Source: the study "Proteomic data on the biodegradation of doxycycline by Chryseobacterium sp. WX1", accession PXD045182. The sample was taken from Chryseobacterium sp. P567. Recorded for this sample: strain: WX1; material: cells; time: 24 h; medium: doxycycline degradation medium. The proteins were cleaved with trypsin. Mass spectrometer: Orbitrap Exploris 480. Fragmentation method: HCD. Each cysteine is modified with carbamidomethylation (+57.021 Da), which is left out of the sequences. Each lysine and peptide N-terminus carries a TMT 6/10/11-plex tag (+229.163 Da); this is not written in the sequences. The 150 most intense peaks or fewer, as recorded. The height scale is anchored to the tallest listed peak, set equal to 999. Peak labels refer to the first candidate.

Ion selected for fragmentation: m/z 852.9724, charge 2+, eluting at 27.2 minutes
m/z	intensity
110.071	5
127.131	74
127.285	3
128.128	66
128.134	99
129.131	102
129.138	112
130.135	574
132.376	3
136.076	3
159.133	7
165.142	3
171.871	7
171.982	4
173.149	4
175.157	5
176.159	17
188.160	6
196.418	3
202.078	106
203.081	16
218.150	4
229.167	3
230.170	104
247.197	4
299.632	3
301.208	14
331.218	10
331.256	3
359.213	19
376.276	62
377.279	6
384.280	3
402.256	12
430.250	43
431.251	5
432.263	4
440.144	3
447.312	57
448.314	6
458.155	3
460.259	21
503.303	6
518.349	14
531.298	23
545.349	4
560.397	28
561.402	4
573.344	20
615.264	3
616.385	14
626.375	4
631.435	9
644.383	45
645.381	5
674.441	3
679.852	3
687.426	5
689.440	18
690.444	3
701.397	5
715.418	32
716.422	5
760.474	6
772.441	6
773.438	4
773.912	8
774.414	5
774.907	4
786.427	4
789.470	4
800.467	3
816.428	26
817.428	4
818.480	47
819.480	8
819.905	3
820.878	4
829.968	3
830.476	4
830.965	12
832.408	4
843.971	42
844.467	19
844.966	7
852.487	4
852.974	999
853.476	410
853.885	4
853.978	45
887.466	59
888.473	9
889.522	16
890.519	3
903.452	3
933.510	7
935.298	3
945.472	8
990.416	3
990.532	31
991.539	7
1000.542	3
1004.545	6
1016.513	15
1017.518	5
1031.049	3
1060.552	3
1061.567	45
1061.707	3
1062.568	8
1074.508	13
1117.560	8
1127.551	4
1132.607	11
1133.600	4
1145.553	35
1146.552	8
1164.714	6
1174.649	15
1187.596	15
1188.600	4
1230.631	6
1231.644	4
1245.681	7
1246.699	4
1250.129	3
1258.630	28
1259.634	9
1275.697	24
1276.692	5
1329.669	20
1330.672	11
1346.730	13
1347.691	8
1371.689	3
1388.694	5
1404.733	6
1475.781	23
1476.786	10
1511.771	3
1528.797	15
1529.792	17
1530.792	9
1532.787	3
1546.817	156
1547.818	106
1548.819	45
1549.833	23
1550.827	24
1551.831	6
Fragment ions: 376.276 (y1 +K) | 447.312 (y2 +A) | 560.397 (y3 +L) | 689.440 (y4 +E) | 818.480 (y5 +E) | 1061.567 (y7 +EN) | 1132.607 (y8 +A) | 1245.681 (y9 +L) | 1346.730 (y10 +T) | 359.213 (b1 +E) | 460.259 (b2 +T) | 573.344 (b3 +L) | 644.383 (b4 +A) | 887.466 (b6 +EN) | 1016.513 (b7 +E) | 1145.553 (b8 +E) | 1258.630 (b9 +L) | 1329.669 (b10 +A) | 800.467 (y5-H2O) | 626.375 (b4-H2O) | 1127.551 (b8-H2O) | 331.218 (a1) | 432.263 (a2) | 545.349 (a3) | 616.385 (a4) | 1117.560 (a8) | 843.971 (parent-H2O++) | 852.974 (parent++) | 230.170 (tag ion) | 127.131 (reporter ion) | 128.128 (reporter ion) | 128.134 (reporter ion) | 129.131 (reporter ion) | 129.138 (reporter ion) | 130.135 (reporter ion) | 377.279 (y1 isotope) | 448.314 (y2 isotope) | 561.402 (y3 isotope) | 645.381 (b4 isotope) | 690.444 (y4 isotope) | 819.480 (y5 isotope) | 844.467 (parent-H2O++ isotope) | 844.966 (parent-H2O++ 2nd isotope) | 853.476 (parent++ isotope) | 853.978 (parent++ 2nd isotope) | 888.473 (b6 isotope) | 1017.518 (b7 isotope) | 1062.568 (y7 isotope) | 1133.600 (y8 isotope) | 1146.552 (b8 isotope) | 1259.634 (b9 isotope) | 1330.672 (b10 isotope)
Best hit: ETLAENEELAK [high]
PTMs: only the fixed ones
Calculated mass: 1703.9347 Da
Intensity explained: 74%
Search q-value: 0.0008
Observed mass: 1703.930 Da
Order not shown by the fragments: E5-N6